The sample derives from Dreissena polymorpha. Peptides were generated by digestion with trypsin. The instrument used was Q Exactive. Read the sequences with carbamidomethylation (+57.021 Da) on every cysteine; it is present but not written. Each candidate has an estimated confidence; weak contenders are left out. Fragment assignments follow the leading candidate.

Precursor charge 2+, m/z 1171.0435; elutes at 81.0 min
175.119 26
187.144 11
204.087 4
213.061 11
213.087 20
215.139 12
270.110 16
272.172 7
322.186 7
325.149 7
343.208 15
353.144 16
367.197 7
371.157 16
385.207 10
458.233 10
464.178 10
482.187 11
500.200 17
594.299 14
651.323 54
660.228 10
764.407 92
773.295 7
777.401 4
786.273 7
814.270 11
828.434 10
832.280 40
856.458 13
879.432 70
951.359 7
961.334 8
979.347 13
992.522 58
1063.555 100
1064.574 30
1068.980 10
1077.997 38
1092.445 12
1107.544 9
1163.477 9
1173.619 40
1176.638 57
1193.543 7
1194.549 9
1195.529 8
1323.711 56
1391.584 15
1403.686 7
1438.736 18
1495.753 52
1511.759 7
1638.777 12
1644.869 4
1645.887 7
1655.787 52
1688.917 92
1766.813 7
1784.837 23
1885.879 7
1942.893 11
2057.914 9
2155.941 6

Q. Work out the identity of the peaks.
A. y1 +R (175.119); y2 +F (322.186); y5 +GTN (594.299); y6 +G (651.323); y7 +L (764.407); y8 +D (879.432); y9 +L (992.522); y10 +A (1063.555); y11 +L (1176.638); y12 +F (1323.711); y13 +D (1438.736); y14 +G (1495.753); y15 +C (1655.787); y16 +E (1784.837); y17 +T (1885.879); y18 +G (1942.893); y19 +D (2057.914); y20++ +P (1077.997); y15-NH3 (1638.777); y16-H2O (1766.813); y20-H2O++ (1068.980); int. PD (213.087); int. PDG (270.110); int. PDGT (371.157); int. PDGTE (500.200); int. PDGTEC (660.228)

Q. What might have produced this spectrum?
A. SVPDGTECGDFLALDLGGTNFR
Est. probability: 99%

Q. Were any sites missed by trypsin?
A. None were missed.

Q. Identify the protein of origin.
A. Phosphotransferase (DPMN_066707, A0A9D3YXX0), residues 104 to 125.

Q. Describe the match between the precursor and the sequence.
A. A theoretical m/z of 1171.0419 puts the error at +1.4 ppm.